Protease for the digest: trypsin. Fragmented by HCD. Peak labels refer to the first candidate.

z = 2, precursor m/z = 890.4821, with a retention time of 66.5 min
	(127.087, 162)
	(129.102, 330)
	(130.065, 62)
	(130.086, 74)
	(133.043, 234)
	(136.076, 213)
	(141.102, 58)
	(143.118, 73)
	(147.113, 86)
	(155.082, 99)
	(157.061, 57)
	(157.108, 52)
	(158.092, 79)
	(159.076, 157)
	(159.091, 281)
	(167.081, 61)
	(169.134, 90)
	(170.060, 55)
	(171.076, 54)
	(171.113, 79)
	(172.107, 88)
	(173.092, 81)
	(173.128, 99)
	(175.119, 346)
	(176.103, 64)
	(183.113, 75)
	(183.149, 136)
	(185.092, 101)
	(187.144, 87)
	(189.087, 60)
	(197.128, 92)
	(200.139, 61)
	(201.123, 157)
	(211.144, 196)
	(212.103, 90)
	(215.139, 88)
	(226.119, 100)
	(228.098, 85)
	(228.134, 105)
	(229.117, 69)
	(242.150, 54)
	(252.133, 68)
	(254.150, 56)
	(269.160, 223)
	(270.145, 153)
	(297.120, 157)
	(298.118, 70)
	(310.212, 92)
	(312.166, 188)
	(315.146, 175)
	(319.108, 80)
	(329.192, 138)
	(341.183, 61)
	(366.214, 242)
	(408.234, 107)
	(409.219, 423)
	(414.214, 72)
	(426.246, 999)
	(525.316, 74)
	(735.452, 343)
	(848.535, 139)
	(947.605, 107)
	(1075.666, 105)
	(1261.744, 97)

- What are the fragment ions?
  426.246,y4
409.219,y4-NH3
175.119,y1
735.452,y7
159.091,Imm-W
133.043,Imm-C(cam)
211.144,internal-LP
312.166,y3-NH3
315.146,internal-WQ
127.087,internal-PG-CO
201.123,internal-SL
159.076,b2
848.535,y8
329.192,y3
183.149,internal-LP-CO
947.605,y9
408.234,y4-H2O
228.134,internal-QV
1075.666,y10
155.082,internal-PG
173.128,internal-SL-CO
1261.744,y11
197.128,internal-VP
310.212,internal-VLP
169.134,internal-VP-CO
319.108,b3
158.092,y1-NH3
183.113,internal-SL-H2O
525.316,y5
414.214,internal-WQV
252.133,internal-PPG
200.139,internal-QV-CO
157.108,y1-H2O

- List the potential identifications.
  TGC(+57.02)SLWQVLPLVPPGR - firm, 99%

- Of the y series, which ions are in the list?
  y1, y3, y4, y5, y7, y8, y9, y10 and y11.

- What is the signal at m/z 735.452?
  The peak at m/z 735.452 belongs to y7, i.e. the last 7 residues (PLVPPGR), charge 1+.

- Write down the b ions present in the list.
  b2 and b3.